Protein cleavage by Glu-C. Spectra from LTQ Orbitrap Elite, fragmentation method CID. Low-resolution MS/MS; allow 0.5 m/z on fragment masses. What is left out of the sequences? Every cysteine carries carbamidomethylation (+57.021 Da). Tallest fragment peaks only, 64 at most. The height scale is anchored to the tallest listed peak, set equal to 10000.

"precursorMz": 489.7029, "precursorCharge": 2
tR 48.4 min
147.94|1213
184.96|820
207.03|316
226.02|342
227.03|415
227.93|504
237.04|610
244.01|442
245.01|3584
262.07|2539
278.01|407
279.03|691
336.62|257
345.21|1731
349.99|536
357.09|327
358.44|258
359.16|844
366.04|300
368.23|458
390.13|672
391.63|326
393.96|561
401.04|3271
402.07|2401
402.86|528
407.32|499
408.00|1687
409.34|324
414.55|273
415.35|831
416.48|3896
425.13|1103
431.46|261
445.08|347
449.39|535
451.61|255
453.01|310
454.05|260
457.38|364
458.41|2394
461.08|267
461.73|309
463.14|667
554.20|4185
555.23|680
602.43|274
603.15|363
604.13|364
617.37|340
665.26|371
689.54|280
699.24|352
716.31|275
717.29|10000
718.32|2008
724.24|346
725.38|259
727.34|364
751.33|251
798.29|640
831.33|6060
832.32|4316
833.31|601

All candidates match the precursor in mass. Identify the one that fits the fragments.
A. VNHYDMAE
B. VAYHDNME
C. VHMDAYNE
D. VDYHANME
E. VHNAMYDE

VHMDAYNE, choice C.

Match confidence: 98%
Ion assignments:
147.94 y1+
262.07 y2+
425.13 y3+
237.04 b2+
368.23 b3+
554.20 b5+
717.29 b6+
359.16 b6++
831.33 b7+
416.48 b7++
245.01 y2-NH3+
724.24 y6-H2O+
699.24 b6-H2O+
555.23 b5+ isotope
718.32 b6+ isotope